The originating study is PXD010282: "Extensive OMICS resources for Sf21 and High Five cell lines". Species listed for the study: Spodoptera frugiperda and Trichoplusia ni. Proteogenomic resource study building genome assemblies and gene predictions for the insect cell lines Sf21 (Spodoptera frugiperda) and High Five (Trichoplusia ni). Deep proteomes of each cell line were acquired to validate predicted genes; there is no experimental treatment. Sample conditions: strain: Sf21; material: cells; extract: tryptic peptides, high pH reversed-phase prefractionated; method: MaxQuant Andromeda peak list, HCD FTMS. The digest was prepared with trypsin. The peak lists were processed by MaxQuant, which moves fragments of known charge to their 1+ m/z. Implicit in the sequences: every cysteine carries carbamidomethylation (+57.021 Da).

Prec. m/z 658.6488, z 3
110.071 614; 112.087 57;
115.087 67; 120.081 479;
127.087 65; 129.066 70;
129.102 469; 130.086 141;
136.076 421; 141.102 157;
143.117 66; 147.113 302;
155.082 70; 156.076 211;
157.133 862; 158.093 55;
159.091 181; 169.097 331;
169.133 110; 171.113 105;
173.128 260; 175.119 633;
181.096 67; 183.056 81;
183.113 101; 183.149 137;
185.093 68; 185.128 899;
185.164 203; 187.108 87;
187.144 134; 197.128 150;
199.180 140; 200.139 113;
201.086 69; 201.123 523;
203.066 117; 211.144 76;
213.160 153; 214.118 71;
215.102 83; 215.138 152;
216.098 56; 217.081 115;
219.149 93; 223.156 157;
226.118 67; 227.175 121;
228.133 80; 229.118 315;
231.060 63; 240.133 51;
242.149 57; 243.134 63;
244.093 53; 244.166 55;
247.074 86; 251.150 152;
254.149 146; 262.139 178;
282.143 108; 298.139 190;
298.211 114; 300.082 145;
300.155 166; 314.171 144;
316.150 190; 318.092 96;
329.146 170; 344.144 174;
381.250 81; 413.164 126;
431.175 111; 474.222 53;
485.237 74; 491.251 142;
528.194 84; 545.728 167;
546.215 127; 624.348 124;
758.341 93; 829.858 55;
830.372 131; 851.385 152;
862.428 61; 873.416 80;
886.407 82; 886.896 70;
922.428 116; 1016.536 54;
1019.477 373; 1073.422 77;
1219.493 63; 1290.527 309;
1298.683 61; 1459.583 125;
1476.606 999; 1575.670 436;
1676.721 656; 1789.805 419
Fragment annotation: 175.119 y1 +R | 491.251 y3 +CR | 545.728 y8(2+) | 1219.493 y9 +E | 1290.527 y10 +A | 1476.606 y11 +W | 1575.670 y12 +V | 1676.721 y13 +T | 1789.805 y14 +L | 185.128 b2 +AL | 298.211 b3 +L | 158.093 y1-NH3 | 474.222 y3-NH3 | 1073.422 y8-NH3 | 1459.583 y11-NH3 | 829.858 y13-H2O(2+) | 886.407 y14-H2O(2+) | 886.896 y14-NH3(2+) | 381.250 b4-H2O | 157.133 a2 | 110.071 imm. H | 112.087 imm. R-NH3 | 159.091 imm. W
Sequence: ALLTVWAEHMSEDCRR
Probability: 99%
Modified residues: only the fixed ones | Chemical formula: C83H132N26O26S2 | Monoisotopic mass: 1972.9248 Da | Precursor mass error: -0.1 ppm | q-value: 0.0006 | Observed mass: 1972.925 Da